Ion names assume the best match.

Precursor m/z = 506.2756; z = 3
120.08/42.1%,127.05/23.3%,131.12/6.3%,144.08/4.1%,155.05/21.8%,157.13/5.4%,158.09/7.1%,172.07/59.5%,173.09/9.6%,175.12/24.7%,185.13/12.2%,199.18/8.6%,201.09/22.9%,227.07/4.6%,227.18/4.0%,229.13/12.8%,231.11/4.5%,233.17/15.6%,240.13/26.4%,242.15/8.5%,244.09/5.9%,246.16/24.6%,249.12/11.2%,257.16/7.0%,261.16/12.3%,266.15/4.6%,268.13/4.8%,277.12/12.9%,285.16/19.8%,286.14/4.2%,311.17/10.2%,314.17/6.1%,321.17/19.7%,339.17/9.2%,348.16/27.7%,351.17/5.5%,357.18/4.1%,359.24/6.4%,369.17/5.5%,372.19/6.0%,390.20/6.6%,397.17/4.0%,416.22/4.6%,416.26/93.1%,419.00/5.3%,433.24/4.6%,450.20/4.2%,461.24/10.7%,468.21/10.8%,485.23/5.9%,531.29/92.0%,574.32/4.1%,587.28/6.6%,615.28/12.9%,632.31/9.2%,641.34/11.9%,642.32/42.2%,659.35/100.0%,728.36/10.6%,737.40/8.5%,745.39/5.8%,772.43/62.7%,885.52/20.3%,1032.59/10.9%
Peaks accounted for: Imm-F at 120.08 | a2+ at 144.08 | b2-NH3+ at 155.05 | IA-CO internal at 157.13 | y1-NH3+ at 158.09 | b2+ at 172.07 | AE-CO internal at 173.09 | y1+ at 175.12 | IA internal at 185.13 | LL-CO internal at 199.18 | AE internal at 201.09 | LL internal at 227.18 | y2-NH3+ at 229.13 | FL-CO internal at 233.17 | LQ internal at 242.15 | QD internal at 244.09 | y2+ at 246.16 | EF-CO internal at 249.12 | a3+ at 257.16 | FL internal at 261.16 | y5++ at 266.15 | b3-NH3+ at 268.13 | EF internal at 277.12 | b3+ at 285.16 | DGL internal at 286.14 | IAE internal at 314.17 | y6-H2O++ at 321.17 | b4-NH3+ at 339.17 | AEF internal at 348.16 | LQD internal at 357.18 | y3+ at 359.24 | EFL-H2O internal at 372.19 | EFL internal at 390.20 | y4+ at 416.26 | IAEF internal at 461.24 | b5-NH3+ at 468.21 | y5+ at 531.29 | b6-NH3+ at 615.28 | b6+ at 632.31 | y6-H2O+ at 641.34 | y6-NH3+ at 642.32 | y6+ at 659.35 | b7-NH3+ at 728.36 | b7+ at 745.39 | y7+ at 772.43 | y8+ at 885.52 | y9+ at 1032.59
Peptide call: GNIAEFLLQDGLAR - high
Formula: C67H109N19O21
Theoretical neutral mass: 1515.8045 Da
Share of listed intensity explained: 88%
Bonds covered: 11 of 13
From protein: Probable endonuclease LCL3 (FUG_LOCUS55325, A0A2H3G8M2)
Residues: 261-274
Species: Gibberella zeae
Observed mass: 1515.805 Da
Order not shown by the fragments: G1-N2, A4-E5

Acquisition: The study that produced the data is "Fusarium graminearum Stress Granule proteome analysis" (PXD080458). The biological material was derived from Fusarium graminearum. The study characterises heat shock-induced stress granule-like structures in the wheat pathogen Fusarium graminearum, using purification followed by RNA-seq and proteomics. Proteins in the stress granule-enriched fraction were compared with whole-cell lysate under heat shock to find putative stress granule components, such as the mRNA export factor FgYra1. Experimental condition: extract: stress granule-enriched fraction. Peptides were produced with trypsin as the protease. The mass spectrometer used for acquisition was Q Exactive.